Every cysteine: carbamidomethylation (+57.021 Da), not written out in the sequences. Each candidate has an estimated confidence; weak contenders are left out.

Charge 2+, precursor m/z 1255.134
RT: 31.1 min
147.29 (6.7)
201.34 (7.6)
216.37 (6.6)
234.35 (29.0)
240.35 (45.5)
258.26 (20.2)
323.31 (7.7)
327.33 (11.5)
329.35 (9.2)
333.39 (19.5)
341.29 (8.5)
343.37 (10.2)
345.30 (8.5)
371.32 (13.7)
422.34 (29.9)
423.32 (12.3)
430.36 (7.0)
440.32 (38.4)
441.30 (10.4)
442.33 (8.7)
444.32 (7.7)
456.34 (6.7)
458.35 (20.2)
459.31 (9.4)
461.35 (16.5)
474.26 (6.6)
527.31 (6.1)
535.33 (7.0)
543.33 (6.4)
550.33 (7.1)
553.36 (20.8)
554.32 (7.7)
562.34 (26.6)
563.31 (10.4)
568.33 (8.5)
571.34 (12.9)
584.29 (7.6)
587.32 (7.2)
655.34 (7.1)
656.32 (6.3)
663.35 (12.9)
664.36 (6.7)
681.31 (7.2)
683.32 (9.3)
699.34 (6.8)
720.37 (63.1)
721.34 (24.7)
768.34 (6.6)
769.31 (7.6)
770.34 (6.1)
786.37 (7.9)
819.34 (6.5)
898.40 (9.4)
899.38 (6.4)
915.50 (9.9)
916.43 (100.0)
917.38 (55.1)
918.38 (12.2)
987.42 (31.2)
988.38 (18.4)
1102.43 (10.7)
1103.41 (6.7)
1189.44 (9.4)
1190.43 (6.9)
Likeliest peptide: GTVISLQSFLCNSDAPVGTTQVSK
Probability: 0.99
Elemental formula: C107H177N29O38S; Explained intensity: 75%; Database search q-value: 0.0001; Protein match: Eukaryotic initiation factor 4B (eIF4B, Q7PLL3); Location: 13-36; Precursor neutral mass: 2508.253 Da
Peak assignments:
| m/z | ion |
|---|---|
| 147.29 | y1 |
| 234.35 | y2 |
| 240.35 | b3-H2O |
| 258.26 | b3 |
| 333.39 | y3 |
| 343.37 | a4 |
| 371.32 | b4 |
| 430.36 | a5 |
| 440.32 | b5-H2O |
| 441.30 | b5-H2O iso1 |
| 444.32 | y4-NH3 |
| 458.35 | b5 |
| 461.35 | y4 |
| 543.33 | a6 |
| 553.36 | b6-H2O |
| 554.32 | b6-H2O iso1 |
| 562.34 | y5 |
| 563.31 | y5 iso1 |
| 571.34 | b6 |
| 663.35 | y6 |
| 664.36 | y6 iso1 |
| 681.31 | b7-H2O |
| 699.34 | b7 |
| 720.37 | y7 |
| 721.34 | y7 iso1 |
| 768.34 | b8-H2O |
| 769.31 | b8-NH3 |
| 786.37 | b8 |
| 819.34 | y8 |
| 915.50 | b9-H2O |
| 916.43 | y9 |
| 917.38 | y9 iso1 |
| 987.42 | y10 |
| 988.38 | y10 iso1 |
| 1102.43 | y11 |
| 1103.41 | y11 iso1 |
| 1189.44 | y12 or b11-NH3 |

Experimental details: Species listed for the study: Drosophila melanogaster and Homo sapiens. Recorded for this sample: strain: S2. Digest: trypsin. Instrument of acquisition: Orbitrap Fusion. MS2 resolution: low (0.5 m/z tolerance).